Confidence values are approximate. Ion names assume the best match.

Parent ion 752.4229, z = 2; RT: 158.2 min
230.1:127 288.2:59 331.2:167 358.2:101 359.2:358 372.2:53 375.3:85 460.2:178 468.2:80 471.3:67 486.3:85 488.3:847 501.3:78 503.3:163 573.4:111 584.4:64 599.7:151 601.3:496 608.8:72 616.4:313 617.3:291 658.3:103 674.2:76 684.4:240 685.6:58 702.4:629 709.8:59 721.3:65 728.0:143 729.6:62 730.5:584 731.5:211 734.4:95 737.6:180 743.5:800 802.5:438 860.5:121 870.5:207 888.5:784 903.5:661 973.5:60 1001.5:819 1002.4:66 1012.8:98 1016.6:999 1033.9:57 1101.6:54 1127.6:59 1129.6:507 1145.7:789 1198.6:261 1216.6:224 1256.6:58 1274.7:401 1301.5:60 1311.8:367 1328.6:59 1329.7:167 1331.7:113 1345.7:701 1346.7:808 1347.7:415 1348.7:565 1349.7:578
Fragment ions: 288.2 = y2 | 375.3 = y3 | 503.3 = y4 | 616.4 = y5 | 802.5 = y6 | 903.5 = y7 | 1016.6 = y8 | 1145.7 = y9 | 359.2 = b1 | 488.3 = b2 | 601.3 = b3 | 702.4 = b4 | 888.5 = b5 | 1001.5 = b6 | 1129.6 = b7 | 1216.6 = b8 | 1329.7 = b9 | 358.2 = y3-NH3 | 486.3 = y4-NH3 | 1127.6 = y9-H2O | 471.3 = b2-NH3 | 684.4 = b4-H2O | 870.5 = b5-H2O | 1198.6 = b8-H2O | 331.2 = a1 | 460.2 = a2 | 860.5 = a5 | 973.5 = a6 | 1101.6 = a7 | 573.4 = a3 or y9++ | 743.5 = prec-H2O++ | 685.6 = b4-H2O iso1 | 1002.4 = b6 iso1
Suggested sequence: [+229.1629]-EELTWLQSLR [99%]
Modifications: a TMT 6/10/11-plex tag on the N-terminus | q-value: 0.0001 | Precursor neutral mass: 1502.831 Da | Order not fixed by the main ion series: none

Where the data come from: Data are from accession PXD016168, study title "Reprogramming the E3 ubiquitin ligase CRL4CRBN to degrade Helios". Source species: Homo sapiens. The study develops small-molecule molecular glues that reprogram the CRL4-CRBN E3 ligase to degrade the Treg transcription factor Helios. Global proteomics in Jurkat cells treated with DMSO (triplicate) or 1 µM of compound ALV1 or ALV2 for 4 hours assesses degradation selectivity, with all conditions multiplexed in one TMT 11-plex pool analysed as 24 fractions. Urea lysis, reduction/alkylation, methanol/chloroform precipitation, LysC/trypsin digestion, TMT 11-plex labelling, high-pH reversed-phase fractionation into 24 pooled fractions; nanoLC 190 min gradient on Orbitrap Fusion Lumos. Sample details: run type: fraction series; strain: Jurkat; material: cells; health: T-cell acute lymphoblastic leukemia cell line; time: 4 hours; tmt channels: vehicle (DMSO) x3, ALV1 1 µM, ALV2 1 µM; fraction: 3. Digest: trypsin. The measurements used Orbitrap Fusion Lumos as the mass spectrometer and CID for fragmentation. MS2 resolution: low (0.5 m/z tolerance).